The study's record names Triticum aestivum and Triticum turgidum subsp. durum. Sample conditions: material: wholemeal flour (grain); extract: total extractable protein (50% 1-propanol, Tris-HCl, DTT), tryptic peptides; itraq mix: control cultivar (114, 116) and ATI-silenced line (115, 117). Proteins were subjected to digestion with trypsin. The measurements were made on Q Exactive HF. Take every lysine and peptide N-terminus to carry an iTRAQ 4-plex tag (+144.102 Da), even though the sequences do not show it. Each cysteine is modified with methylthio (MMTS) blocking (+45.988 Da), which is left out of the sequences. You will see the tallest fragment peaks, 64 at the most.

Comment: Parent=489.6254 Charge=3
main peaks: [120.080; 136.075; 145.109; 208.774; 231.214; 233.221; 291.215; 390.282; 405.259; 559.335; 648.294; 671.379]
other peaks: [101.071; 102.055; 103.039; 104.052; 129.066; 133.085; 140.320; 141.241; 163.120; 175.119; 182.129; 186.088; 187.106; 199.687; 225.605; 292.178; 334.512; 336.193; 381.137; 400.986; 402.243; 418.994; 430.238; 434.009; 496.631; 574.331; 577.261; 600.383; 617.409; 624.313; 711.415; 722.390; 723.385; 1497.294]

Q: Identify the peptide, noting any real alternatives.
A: FLPGYQQVVK (0.99)

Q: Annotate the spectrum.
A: 101.07 = imm. Q | 120.08 = imm. F | 136.08 = imm. Y | 145.11 = tag ion | 291.22 = y1 | 292.18 = b1 | 390.28 = y2 | 405.26 = b2 | 559.34 = b4 | 600.38 = y4-NH3 | 617.41 = y4

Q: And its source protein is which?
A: Formate dehydrogenase, mitochondrial (TRITD_7Av1G084520, A0A9R0Z8Z8, Triticum turgidum), residues 164 to 173 (shared; other genes: 6).

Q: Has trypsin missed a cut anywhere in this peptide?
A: No, none.